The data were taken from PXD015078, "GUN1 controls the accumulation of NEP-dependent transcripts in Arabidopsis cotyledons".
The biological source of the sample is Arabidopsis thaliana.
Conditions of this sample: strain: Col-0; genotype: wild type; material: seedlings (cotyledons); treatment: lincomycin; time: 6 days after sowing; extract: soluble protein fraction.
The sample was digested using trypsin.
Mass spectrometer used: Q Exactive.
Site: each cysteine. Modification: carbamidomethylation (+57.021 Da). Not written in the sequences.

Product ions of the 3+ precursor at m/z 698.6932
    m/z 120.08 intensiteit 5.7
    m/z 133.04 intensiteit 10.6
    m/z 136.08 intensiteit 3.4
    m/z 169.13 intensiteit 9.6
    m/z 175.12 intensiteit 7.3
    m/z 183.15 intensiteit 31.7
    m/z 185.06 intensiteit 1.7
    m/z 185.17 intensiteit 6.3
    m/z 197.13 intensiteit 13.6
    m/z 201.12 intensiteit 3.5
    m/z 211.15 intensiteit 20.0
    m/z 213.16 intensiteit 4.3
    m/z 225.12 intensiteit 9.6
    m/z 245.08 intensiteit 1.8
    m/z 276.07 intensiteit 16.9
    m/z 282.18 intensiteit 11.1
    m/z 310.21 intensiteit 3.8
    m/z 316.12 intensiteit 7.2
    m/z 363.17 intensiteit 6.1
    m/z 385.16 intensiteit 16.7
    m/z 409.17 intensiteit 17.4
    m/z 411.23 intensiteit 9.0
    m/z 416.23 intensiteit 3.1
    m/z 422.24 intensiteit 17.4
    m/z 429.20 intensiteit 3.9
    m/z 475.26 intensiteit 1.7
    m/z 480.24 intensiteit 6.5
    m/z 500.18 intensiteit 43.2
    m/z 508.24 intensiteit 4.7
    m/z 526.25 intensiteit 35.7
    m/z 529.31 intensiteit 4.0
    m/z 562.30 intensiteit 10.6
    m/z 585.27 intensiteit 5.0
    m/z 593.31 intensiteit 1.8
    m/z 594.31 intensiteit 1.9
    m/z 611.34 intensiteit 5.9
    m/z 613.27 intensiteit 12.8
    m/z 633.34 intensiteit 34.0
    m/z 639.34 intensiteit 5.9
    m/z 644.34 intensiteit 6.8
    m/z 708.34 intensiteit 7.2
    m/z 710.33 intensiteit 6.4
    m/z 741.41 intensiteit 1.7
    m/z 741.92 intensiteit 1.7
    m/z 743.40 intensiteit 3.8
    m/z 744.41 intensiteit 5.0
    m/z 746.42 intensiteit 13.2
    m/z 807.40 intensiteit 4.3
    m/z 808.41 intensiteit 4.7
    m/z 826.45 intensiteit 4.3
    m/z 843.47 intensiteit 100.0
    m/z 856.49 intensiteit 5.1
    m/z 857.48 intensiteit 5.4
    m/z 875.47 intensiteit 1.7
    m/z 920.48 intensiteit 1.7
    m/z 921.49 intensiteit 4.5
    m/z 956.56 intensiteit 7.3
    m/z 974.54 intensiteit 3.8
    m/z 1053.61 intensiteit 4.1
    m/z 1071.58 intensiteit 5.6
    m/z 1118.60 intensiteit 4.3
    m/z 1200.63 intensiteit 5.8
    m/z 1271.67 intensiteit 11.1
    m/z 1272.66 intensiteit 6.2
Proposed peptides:
  (pyro)-QLCDLPLAEDIPIASNSVR 0.99
Elemental formula: C90H148N24O31S | Calculated monoisotopic mass: 2093.0463 Da | Precursor error: +5.5 ppm | Explained intensity: 75% | Residues whose order the peaks leave open: Q1-L2, N16-V18
Interpreted peaks: 133.04 (C(cam) immonium), 175.12 (y1), 183.15 (int LP-CO), 197.13 (a2), 211.15 (int LP), 225.12 (b2), 245.08 (int ED), 276.07 (int CD), 282.18 (int PLA), 316.12 (int AED), 385.16 (b3), 411.23 (int PLAE), 422.24 (y8^2), 429.20 (int LAED), 475.26 (y4), 500.18 (b4), 526.25 (int PLAED), 562.30 (y5), 585.27 (a5), 613.27 (b5), 633.34 (y6), 639.34 (int PLAEDI), 710.33 (b6), 741.41 (y14^2), 746.42 (y7), 826.45 (y8-NH3), 843.47 (y8), 956.56 (y9), 1071.58 (y10), 1200.63 (y11), 1271.67 (y12)